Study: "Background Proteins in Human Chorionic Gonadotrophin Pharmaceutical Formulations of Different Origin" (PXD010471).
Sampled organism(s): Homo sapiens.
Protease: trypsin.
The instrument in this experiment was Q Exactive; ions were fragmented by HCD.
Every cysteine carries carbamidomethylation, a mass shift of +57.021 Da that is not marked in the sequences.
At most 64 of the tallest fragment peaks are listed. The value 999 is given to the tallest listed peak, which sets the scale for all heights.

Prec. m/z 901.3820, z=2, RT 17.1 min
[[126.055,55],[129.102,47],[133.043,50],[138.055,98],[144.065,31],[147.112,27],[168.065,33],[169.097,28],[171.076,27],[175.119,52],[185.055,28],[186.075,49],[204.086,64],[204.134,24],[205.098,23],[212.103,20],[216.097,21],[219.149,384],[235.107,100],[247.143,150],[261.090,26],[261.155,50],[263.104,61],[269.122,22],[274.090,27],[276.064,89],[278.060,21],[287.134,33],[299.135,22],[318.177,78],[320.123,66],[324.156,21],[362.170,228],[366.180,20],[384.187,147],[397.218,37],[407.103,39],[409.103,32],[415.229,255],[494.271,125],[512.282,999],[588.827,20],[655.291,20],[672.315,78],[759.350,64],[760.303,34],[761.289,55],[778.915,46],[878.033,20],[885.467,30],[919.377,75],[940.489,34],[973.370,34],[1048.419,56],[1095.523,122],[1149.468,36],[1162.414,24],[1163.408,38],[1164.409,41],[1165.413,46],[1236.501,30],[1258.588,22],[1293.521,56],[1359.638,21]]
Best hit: FVDFGSTECSCPPGGGK
Estimated confidence: near certain
Competing matches: n/a
Calculated monoisotopic mass: 1800.7447 Da
Precursor mass error: +2.6 ppm
Source protein: Fibulin-2 (FBLN2, P98095)
Position in protein: 90-106
Measured neutral mass: 1800.749 Da
Termini: one end was not made by the enzyme
Ion assignments: y1+ +K = 147.112; y2+ +G = 204.134; y3+ +G = 261.155; y4+ +G = 318.177; y5+ +P = 415.229; y6+ +P = 512.282; y7+ +C = 672.315; y8+ +S = 759.350; y9+ +C = 919.377; y10+ +E = 1048.419; y11+ +T = 1149.468; y12+ +S = 1236.501; y13+ +G = 1293.521; b2+ +FV = 247.143; b3+ +D = 362.170; y1-H2O+ = 129.102; y7-NH3+ = 655.291; a2+ = 219.149; int FG = 205.098; int PGG = 212.103; int DF-CO = 235.107; int DF = 263.104; int PGGG = 269.122; int DFG = 320.123; int PPGGG = 366.180; imm C(cam) = 133.043